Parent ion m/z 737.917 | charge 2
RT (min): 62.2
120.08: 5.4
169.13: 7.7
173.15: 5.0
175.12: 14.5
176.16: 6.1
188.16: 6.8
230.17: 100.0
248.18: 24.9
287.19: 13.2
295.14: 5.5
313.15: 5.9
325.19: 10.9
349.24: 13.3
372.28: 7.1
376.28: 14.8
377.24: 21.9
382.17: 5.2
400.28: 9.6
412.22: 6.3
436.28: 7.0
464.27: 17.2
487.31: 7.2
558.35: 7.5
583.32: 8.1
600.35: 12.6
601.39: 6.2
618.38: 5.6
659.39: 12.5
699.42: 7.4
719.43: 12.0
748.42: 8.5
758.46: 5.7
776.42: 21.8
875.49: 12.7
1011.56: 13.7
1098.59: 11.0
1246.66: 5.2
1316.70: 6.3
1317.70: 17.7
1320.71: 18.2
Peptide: (+229.16)-FSPSQVPVQTR
Probability: 99%
Mods: a TMT 6/10/11-plex tag on the N-terminus | Cleavages seen: 5 of 10 | Species: Mus musculus | Observed mass: 1473.819 Da
Interpreted peaks:
* 175.12 = y1+
* 600.35 = y5+
* 699.42 = y6+
* 1011.56 = y9+
* 1098.59 = y10+
* 377.24 = b1+
* 464.27 = b2+
* 776.42 = b5+
* 875.49 = b6+
* 583.32 = y5-NH3+
* 349.24 = a1+
* 436.28 = a2+
* 748.42 = a5+
* 295.14 = int PSQ-H2O
* 313.15 = int PSQ
* 325.19 = int QVP
* 412.22 = int PSQV
* 120.08 = Imm-F
* 230.17 = tag ion

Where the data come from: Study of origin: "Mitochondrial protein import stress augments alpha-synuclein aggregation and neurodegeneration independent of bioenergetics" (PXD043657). Derived from Mus musculus. Recorded for this sample: material: spinal cord, Triton X-100 insoluble fraction; extract: 0.5% Triton X-100 insoluble fraction. For digestion, trypsin was used. Acquisition instrument: Orbitrap Fusion Lumos.